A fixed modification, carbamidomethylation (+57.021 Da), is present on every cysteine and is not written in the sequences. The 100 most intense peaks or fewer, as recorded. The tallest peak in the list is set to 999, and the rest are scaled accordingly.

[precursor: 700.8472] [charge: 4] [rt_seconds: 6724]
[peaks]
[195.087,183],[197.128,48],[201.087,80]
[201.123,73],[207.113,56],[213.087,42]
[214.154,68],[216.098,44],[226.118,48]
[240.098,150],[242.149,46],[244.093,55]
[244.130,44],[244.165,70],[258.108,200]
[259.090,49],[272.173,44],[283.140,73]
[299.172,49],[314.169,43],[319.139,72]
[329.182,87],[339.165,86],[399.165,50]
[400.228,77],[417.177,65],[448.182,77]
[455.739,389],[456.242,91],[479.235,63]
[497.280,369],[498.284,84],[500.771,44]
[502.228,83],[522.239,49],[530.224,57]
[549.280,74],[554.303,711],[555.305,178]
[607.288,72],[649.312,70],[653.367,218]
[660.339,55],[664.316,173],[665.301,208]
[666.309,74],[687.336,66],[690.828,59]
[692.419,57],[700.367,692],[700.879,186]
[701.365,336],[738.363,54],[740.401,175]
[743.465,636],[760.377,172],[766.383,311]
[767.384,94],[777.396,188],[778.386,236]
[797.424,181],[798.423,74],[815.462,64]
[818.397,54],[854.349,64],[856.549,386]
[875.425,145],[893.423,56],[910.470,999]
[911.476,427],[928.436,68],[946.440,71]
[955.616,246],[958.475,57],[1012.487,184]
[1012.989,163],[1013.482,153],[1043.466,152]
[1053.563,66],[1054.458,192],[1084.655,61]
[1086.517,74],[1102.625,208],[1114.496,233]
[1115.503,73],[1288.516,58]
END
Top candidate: GHNGLQGLP[Oxidation]GLAGHHGDQGAP[Oxidation]GSVGPAGPR
Reliability: 0.65
Also possible: none of these [0.35]
Fragment assignments: 195.087 b(2) | 214.154 LQ-CO internal | 216.098 DQ-CO internal | 226.118 GPA internal | 240.098 P[Oxidation]GS-H2O internal | 242.149 LQ internal | 244.093 DQ internal | 244.130 GSV internal | 258.108 P[Oxidation]GS internal | 272.173 y(2) | 283.140 GPAG internal | 299.172 GLQ internal | 400.228 y(4) | 455.739 y(10)++ | 456.242 y(10)++ 13C | 479.235 b(5) | 497.280 y(5) | 498.284 y(5) 13C | 549.280 P[Oxidation]GLAGH internal | 554.303 y(6) | 555.305 y(6) 13C | 607.288 b(6) | 653.367 y(7) | 664.316 b(7) | 740.401 y(8) | 760.377 b(16)++ | 777.396 b(8) | 797.424 y(9) | 798.423 y(9) 13C | 910.470 y(10) | 911.476 y(10) 13C | 1012.487 y(22)++ | 1012.989 y(22)++ 13C | 1013.482 y(22)++ 13C2

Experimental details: The study covers Macaca mulatta and Rattus norvegicus. Experimental condition: material: dorsolateral prefrontal cortex; time: 15.5 years of age; age group: young; extract: heat-stable fraction, total lysate (unenriched). Digested with trypsin. Tandem mass spectra were obtained on Q Exactive.